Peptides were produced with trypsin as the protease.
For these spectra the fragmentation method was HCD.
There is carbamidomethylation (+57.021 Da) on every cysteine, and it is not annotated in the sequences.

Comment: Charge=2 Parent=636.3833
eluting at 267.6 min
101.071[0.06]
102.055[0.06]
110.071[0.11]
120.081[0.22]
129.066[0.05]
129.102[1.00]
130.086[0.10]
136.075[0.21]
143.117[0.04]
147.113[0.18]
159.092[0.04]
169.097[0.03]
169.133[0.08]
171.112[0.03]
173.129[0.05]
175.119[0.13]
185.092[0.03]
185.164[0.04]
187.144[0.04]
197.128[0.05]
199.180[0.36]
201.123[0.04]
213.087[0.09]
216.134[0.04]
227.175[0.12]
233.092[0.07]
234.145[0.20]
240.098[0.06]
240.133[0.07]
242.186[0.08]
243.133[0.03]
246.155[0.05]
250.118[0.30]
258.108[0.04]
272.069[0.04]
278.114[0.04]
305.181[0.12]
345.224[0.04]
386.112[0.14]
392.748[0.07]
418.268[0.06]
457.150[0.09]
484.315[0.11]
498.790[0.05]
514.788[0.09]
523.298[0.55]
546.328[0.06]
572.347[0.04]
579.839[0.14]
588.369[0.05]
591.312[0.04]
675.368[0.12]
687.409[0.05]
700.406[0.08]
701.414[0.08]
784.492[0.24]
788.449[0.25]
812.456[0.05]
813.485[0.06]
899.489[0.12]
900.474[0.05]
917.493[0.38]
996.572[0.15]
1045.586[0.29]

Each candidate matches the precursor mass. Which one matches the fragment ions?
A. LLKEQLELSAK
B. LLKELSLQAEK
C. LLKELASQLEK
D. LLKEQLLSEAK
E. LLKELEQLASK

E, i.e. LLKELEQLASK.

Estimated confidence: firm, 99%
Matched peaks:
147.113	y1+
234.145	y2+
305.181	y3+
418.268	y4+
546.328	y5+
675.368	y6+
788.449	y7+
917.493	y8+
1045.586	y9+
523.298	y9++
579.839	y10++
227.175	b2+
484.315	b4+
129.102	y1-H2O+
130.086	y1-NH3+
216.134	y2-H2O+
899.489	y8-H2O+
900.474	y8-NH3+
514.788	y9-NH3++
199.180	a2+
240.098	internal EQ-H2O
242.186	internal LK
243.133	internal EL
258.108	internal EQ
101.071	imm Q
102.055	imm E